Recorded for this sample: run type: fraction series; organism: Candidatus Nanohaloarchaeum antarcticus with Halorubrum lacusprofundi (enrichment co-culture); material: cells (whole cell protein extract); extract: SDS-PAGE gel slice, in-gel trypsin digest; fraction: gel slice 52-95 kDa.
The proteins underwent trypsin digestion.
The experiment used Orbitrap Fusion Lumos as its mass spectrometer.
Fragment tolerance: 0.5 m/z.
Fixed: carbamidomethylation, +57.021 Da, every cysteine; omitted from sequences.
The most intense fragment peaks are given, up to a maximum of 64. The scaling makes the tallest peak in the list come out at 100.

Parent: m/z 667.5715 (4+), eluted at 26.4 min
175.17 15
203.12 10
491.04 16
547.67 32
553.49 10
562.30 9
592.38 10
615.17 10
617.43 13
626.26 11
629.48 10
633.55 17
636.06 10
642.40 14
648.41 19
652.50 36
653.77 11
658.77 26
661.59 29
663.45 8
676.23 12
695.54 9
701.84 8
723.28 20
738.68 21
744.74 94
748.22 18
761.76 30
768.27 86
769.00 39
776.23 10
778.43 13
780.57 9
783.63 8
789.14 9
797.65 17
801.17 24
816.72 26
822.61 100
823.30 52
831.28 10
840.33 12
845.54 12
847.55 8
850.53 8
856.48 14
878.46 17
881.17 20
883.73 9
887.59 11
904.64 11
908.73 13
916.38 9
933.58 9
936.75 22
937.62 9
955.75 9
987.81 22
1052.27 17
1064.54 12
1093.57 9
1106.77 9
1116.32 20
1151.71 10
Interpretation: TTYAGAETGHQMLHTM[Oxidation]YEQVVKR
Certainty: 85%
Next best: TTYAGAETGHQM[Oxidation]LHTMYEQVVKR, probability 10%
Too few site-determining ions to place the modification firmly.
Modified residues: oxidation on M16
Chemical formula: C114H179N33O37S2
Theoretical neutral mass: 2666.2581 Da
Explained intensity: 36%
Bonds covered: 11 of 22
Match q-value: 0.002
Fragment assignments for the leading candidate: [(822.61, "y21+++"), (744.74, "y19+++"), (768.27, "y20+++"), (987.81, "y16++"), (1116.32, "y19++"), (1052.27, "y17++"), (175.17, "y1+"), (908.73, "y14++"), (676.23, "b7-H2O+"), (840.33, "y13++"), (203.12, "b2+"), (1151.71, "y20++"), (629.48, "y5+"), (776.23, "y12++"), (955.75, "b17++")]